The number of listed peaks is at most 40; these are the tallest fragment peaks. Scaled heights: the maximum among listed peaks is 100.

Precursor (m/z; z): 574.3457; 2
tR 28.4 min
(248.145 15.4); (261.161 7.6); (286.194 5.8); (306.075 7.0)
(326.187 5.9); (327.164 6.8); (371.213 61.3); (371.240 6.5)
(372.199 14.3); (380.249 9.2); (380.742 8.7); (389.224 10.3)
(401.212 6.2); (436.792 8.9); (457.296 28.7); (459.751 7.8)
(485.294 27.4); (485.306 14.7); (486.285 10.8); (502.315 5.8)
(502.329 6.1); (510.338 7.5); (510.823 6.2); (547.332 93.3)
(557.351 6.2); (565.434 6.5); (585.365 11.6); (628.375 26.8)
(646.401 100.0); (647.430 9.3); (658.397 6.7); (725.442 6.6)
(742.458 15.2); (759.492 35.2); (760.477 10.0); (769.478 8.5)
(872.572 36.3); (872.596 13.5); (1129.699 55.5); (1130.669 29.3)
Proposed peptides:
* QFLIVGTKNK 90%
Chemical formula: C53H90N14O14
Calculated mass: 1146.6761 Da
Error: +0.7 ppm
Share of listed intensity explained: 24%
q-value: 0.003
Protein's organism: Arabidopsis thaliana
Stretches of unproven order: Q1-F2, I4-G6, T7-K10
Ion assignments:
371.21	b3-H2O
371.24	y7-H2O++
372.20	b3-NH3
389.22	b3
401.21	internal GTKN
628.38	y6-H2O
658.40	b6
742.46	y7-NH3
872.57	y8

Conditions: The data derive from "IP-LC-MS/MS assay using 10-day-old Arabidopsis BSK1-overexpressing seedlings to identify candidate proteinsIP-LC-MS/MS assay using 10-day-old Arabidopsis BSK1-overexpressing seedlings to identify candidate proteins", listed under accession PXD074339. Material from Arabidopsis thaliana was analysed. Sample conditions: material: seedlings; time: 10 days; extract: anti-GFP immunoprecipitation. Peptides were produced with trypsin as the protease. The mass spectrometer used was timsTOF Pro, with CID as the fragmentation method.